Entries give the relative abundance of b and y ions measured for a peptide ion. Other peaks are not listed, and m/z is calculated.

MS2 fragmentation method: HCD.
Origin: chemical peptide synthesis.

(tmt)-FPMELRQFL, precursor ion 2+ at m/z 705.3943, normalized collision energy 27
279.170   6 = y2
377.239   100 = b1
474.291   3 = b2
502.283   31 = b6^2
517.279   5 = y8^2
566.313   10 = b7^2
605.332   4 = b3
639.847   23 = b8^2
676.414   67 = y5
734.374   59 = b4
805.457   4 = y6
847.459   4 = b5
1003.560   4 = b6
1033.550   84 = y8

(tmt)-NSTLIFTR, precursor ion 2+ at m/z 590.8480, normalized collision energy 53
175.119   71 = y1
276.167   12 = y2
344.213   30 = b1
423.235   8 = y3
431.245   43 = b2
532.293   100 = b3
536.319   6 = y4
645.377   41 = b4
649.403   4 = y5
758.461   4 = b5
837.483   2 = y7

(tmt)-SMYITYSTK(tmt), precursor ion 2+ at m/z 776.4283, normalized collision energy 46
317.202   100 = b1
376.276   26 = y1
448.243   92 = b2
477.323   11 = y2
564.355   13 = y3
611.306   64 = b3
724.390   18 = b4
727.419   5 = y4
825.438   7 = b5
828.466   5 = y5

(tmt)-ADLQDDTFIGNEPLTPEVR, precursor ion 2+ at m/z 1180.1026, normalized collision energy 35
175.119   30 = y1
274.187   42 = y2
301.207   22 = b1
403.230   1 = y3
416.234   100 = b2
500.283   41 = y4
529.318   27 = b3
601.330   13 = y5
657.377   25 = b4
714.414   3 = y6
772.404   50 = b5
811.467   84 = y7
887.431   66 = b6
940.510   8 = y8
988.478   27 = b7
1054.553   8 = y9
1111.574   37 = y10
1135.547   37 = b8
1224.658   19 = y11
1248.631   28 = b9
1305.652   9 = b10
1371.727   15 = y12
1419.695   13 = b11
1472.774   51 = y13
1548.738   27 = b12
1587.801   33 = y14
1645.791   2 = b13
1702.828   15 = y15
1758.875   4 = b14
1830.887   9 = y16
1859.922   3 = b15
1943.971   16 = y17

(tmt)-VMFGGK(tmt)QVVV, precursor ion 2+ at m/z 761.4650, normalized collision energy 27
329.239   21 = b1
460.279   10 = b2
539.828   5 = b6^2
603.857   18 = b7^2
607.348   9 = b3
653.391   63 = b8^2
664.369   2 = b4
702.926   100 = b9^2
721.390   2 = b5
801.540   1 = y5
858.561   2 = y6
915.582   9 = y7
1062.651   8 = y8
1193.691   15 = y9

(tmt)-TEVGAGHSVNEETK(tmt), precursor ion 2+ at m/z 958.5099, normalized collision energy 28
331.218   26 = b1
376.276   60 = y1
460.260   85 = b2
477.323   77 = y2
559.329   100 = b3
606.366   44 = y3
616.350   36 = b4
679.349   17 = y11^2
687.387   64 = b5
728.883   21 = y12^2
735.409   17 = y4
744.409   49 = b6
793.405   16 = y13^2
849.452   47 = y5
881.468   90 = b7
948.520   31 = y6
968.500   28 = b8
1035.552   73 = y7
1067.568   27 = b9
1172.611   35 = y8
1181.611   11 = b10
1229.632   56 = y9
1310.654   24 = b11
1357.691   68 = y11
1439.696   27 = b12
1456.759   34 = y12
1540.744   10 = b13
1585.802   12 = y13

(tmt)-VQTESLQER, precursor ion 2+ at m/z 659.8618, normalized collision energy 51
175.119   100 = y1
304.162   12 = y2
329.239   68 = b1
432.220   8 = y3
457.297   58 = b2
545.304   6 = y4
558.345   30 = b3
632.336   16 = y5
687.387   51 = b4
761.379   4 = y6
774.419   24 = b5
862.427   3 = y7
990.485   2 = y8

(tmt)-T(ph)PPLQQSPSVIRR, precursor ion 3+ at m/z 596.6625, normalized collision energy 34
175.119   30 = y1
331.220   8 = y2
364.232   19 = y6^2
407.748   7 = y7^2
411.184   56 = b1
444.304   2 = y3
471.778   5 = y8^2
508.237   3 = b2
535.807   3 = y9^2
543.373   1 = y4
605.290   2 = b3
630.405   3 = y5
640.875   15 = y11^2
689.402   100 = y12^2
718.374   10 = b4
727.457   14 = y6
807.434   2 = b12^2
814.489   5 = y7
846.432   6 = b5
942.548   3 = y8

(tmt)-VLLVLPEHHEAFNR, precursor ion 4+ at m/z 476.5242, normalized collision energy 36
175.119   8 = y1
289.162   3 = y2
329.239   25 = b1
379.513   7 = y9^3
387.188   22 = y6^2
436.230   5 = y3
442.323   64 = b2
455.718   37 = y7^2
507.267   22 = y4
520.239   6 = y8^2
555.407   100 = b3
568.765   47 = y9^2
625.307   9 = y10^2
636.310   35 = y5
654.475   59 = b4
767.559   2 = b5
773.369   49 = y6
910.428   12 = y7
1039.470   5 = y8
1136.523   3 = y9

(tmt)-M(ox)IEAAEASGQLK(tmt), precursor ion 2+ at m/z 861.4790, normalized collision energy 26
376.276   100 = y1
377.206   61 = b1
489.360   37 = y2
490.290   36 = b2
617.418   8 = y3
619.332   45 = b3
674.440   34 = y4
690.369   25 = b4
761.472   39 = y5
832.509   57 = y6
890.449   32 = b6
961.552   32 = y7
1032.589   25 = y8
1048.518   7 = b8
1103.626   27 = y9
1105.540   4 = b9
1232.668   17 = y10
1345.752   14 = y11

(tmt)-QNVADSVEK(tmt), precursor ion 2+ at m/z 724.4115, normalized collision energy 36
358.229   46 = b1
376.276   63 = y1
472.272   48 = b2
505.318   36 = y2
571.340   34 = b3
604.387   10 = y3
642.377   23 = b4
691.419   100 = y4
757.404   91 = b5
806.446   10 = y5
844.436   14 = b6
877.483   53 = y6
943.505   32 = b7
976.551   8 = y7
1072.547   34 = b8
1090.594   39 = y8